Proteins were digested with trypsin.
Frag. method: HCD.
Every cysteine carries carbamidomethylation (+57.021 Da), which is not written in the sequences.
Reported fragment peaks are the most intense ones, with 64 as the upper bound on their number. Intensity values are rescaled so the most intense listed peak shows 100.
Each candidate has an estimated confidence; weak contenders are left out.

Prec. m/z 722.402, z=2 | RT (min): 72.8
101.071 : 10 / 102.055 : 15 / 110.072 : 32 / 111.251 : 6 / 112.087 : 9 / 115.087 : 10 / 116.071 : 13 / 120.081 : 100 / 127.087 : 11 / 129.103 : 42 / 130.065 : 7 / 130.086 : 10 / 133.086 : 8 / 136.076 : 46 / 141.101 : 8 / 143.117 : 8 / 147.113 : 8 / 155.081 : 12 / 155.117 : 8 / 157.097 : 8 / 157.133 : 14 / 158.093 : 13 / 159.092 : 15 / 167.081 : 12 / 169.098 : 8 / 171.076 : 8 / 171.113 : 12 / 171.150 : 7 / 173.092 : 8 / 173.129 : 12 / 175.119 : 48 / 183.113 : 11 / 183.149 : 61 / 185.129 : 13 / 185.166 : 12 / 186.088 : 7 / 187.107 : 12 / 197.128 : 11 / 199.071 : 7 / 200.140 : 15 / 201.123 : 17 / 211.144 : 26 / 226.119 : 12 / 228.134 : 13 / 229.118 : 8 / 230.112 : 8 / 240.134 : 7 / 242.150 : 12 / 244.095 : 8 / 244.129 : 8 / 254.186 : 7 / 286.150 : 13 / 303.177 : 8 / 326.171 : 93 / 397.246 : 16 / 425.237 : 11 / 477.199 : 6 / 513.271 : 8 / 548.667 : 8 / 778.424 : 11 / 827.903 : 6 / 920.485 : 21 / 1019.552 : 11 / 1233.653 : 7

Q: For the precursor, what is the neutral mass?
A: 1442.789 Da, found by subtracting 1.00728 from the m/z and multiplying the difference by 2.

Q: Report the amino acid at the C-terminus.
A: Arginine, R.

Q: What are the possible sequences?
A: PLDVVAATFNLQR
Certainty: 0.99

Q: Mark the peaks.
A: y1+ (175.119) | y2+ (303.177) | y6+ (778.424) | y8+ (920.485) | y9+ (1019.552) | y11+ (1233.653) | b2+ (211.144) | b3+ (326.171) | b4+ (425.237) | y1-NH3+ (158.093) | y2-NH3+ (286.150) | y4-NH3+ (513.271) | a2+ (183.149) | a4+ (397.246) | int VA-CO (143.117) | int AT-H2O (155.081) | int VA (171.113) | int AT (173.092) | int NL-CO (200.140) | int LD-CO (201.123) | int AAT-H2O (226.119) | int NL (228.134) | int LD (229.118) | int LQ (242.150) | int AAT (244.129) | immonium Q (101.071) | immonium R-NH3 (112.087) | immonium F (120.081)

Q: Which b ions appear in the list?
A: b2, b3 and b4.

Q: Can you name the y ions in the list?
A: y1, y2, y6, y8, y9 and y11.

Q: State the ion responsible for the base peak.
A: mz=120.081; ion=immonium F; description=the immonium ion of phenylalanine